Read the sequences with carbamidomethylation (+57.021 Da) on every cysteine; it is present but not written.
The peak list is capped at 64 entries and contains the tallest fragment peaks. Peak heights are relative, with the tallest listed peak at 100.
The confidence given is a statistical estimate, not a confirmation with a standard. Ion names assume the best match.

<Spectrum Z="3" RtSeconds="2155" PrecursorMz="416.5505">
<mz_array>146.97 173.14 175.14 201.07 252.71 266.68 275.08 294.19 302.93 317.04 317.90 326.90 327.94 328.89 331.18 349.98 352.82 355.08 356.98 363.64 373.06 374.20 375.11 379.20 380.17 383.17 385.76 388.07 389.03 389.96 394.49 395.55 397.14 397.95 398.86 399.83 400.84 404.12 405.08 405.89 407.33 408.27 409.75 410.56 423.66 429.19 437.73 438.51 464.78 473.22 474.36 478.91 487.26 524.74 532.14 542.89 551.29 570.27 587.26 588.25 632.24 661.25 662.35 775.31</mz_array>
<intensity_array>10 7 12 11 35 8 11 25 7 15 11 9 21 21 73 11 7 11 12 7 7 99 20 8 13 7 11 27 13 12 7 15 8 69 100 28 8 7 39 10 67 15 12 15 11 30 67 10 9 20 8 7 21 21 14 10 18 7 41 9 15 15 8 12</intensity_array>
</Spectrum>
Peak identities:
- y1, 146.97
- y2, 275.08
- y3, 374.20
- y4, 473.22
- y5, 587.26
- y5++, 294.19
- b4, 532.14
- b4++, 266.68
- b5, 661.25
- b5++, 331.18
- b6, 775.31
- b6++, 388.07
- b7++, 437.73
- b8++, 487.26
- y5-NH3, 570.27
- b9++ or y9++, 551.29
- y3 isotope, 375.11
- y4 isotope, 474.36
- y5 isotope, 588.25
- b5 isotope, 662.35
Suggested sequence: M(+15.99)RDIENVVQK, almost certain, 99%
Modified residues: oxidation on M1
Calculated monoisotopic mass: 1246.6340 Da
Bonds covered: 6 of 9
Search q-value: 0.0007
Observed mass: 1246.630 Da
Order not shown by the fragments: M1-I4

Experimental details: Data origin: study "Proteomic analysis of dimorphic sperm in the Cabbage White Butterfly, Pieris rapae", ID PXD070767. Biological source: Pieris rapae rapae. Proteins were cut into peptides with trypsin. The instrument was Orbitrap Fusion Lumos, and the fragmentation method was CID. Low-resolution MS/MS; allow 0.5 m/z on fragment masses.